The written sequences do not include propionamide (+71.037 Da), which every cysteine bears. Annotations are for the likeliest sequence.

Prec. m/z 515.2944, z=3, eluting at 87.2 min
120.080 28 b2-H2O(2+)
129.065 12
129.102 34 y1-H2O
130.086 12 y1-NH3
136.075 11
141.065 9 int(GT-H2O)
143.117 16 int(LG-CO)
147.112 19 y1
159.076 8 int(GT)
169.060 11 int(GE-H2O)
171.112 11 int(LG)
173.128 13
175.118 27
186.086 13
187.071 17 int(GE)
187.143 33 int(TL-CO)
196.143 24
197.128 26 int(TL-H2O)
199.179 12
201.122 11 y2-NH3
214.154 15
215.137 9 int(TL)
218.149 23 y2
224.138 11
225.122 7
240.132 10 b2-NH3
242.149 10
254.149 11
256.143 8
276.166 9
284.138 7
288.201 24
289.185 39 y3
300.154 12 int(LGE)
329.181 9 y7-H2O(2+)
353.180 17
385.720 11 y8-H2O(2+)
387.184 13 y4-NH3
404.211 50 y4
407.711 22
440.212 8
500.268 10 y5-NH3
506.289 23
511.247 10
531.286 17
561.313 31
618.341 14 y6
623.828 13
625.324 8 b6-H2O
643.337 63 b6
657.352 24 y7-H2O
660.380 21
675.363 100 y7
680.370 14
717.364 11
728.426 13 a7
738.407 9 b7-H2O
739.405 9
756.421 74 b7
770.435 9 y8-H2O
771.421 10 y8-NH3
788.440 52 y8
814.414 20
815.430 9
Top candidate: KQSLGELIGTLN(+0.98)AAK
Confidence: 98%
Monoisotopic mass: 1542.8617 Da
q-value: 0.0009
Organism: Homo sapiens

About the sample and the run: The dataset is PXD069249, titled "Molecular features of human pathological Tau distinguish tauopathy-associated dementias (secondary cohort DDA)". The specimen is from Homo sapiens. Brain homogenised, sarkosyl-insoluble fraction isolated, FASP digestion with trypsin, C18 desalting; nanoLC (120 min gradient, C18) on Q Exactive, label-free DDA with HCD. Sample conditions: material: brain tissue, Brodmann area 39; extract: sarkosyl-insoluble fraction; clinical group: corticobasal degeneration. Proteins were cut into peptides with trypsin. Fragmentation was carried out by HCD, with Q Exactive HF as the instrument.